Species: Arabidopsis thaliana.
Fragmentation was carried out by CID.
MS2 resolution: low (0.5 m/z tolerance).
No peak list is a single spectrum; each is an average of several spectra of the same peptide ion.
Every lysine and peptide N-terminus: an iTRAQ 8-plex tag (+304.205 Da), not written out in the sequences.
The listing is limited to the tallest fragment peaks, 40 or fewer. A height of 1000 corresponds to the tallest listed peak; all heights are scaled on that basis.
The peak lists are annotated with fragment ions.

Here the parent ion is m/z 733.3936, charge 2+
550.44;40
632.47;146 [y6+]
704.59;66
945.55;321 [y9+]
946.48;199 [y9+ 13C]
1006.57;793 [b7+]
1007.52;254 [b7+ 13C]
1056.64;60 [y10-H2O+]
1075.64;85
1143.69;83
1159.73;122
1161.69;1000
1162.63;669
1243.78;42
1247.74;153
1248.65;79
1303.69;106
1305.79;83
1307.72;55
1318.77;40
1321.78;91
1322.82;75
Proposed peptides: {"SEAELGDALTR": "90%"}
Modifications: only the fixed ones | Molecular formula: C54[13C]7H104N17[15N]O23 | Protein: 26S proteasome non-ATPase regulatory subunit 2 homolog A (RPN1A, Q9SIV2) | Organism: Arabidopsis thaliana | Order taken from the database: S1-E2, A3-L5, G6-D7, A8-R11